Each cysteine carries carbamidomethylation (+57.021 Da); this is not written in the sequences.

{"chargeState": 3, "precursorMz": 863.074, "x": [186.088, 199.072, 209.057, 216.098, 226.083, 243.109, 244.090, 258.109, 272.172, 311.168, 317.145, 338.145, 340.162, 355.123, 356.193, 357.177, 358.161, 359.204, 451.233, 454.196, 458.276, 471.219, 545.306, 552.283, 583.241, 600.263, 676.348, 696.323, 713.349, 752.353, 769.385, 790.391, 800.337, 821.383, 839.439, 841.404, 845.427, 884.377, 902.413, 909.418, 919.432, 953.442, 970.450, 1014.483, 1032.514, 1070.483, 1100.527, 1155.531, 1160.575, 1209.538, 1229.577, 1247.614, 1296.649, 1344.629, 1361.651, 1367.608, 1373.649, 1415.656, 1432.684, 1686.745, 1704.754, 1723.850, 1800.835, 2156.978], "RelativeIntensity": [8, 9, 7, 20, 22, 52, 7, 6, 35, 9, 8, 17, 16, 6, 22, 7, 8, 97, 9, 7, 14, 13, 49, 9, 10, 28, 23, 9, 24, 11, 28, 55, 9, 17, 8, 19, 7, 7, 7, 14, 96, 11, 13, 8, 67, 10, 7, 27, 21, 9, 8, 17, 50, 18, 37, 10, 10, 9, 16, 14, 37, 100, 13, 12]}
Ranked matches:
1. NQLDEIQENAANSQLENMSVSPR 99%
Molecular formula: C104H171N33O42S; Monoisotopic mass: 2586.1980 Da; Bond coverage: 19 of 22; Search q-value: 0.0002; Species: Sordaria macrospora
Peak labels:
ion	m/z
internal NA	186.088
internal SQ	216.098
b2-17	226.083
b2	243.109
internal QE	258.109
y2	272.172
b3	356.193
internal QLD	357.177
internal LDE	358.161
y3	359.204
b4-17	454.196
y4	458.276
b4	471.219
y5	545.306
b5-17	583.241
b5	600.263
y6	676.348
b6-17	696.323
b6	713.349
y7	790.391
b7	841.404
y8-17	902.413
y8	919.432
b8	970.450
y9	1032.514
b10	1155.531
y10	1160.575
b11-17	1209.538
y11	1247.614
y12-17	1344.629
y12	1361.651
y13-17	1415.656
y13	1432.684

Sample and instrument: Taxonomy: Sordaria macrospora. The sample: material: mycelium; medium: Sordaria Westergaard's medium with 50 nM biotin and 40 mg/L arginine; time: 4 days growth; treatment: biotin boost 10 µM, 30 min; extract: biotin affinity purification (Strep-Tactin). Enzymatic digestion was performed using trypsin. The experiment used Q Exactive HF as its mass spectrometer. Fragment m/z values are singly charged equivalents where a charge could be assigned, and as recorded otherwise.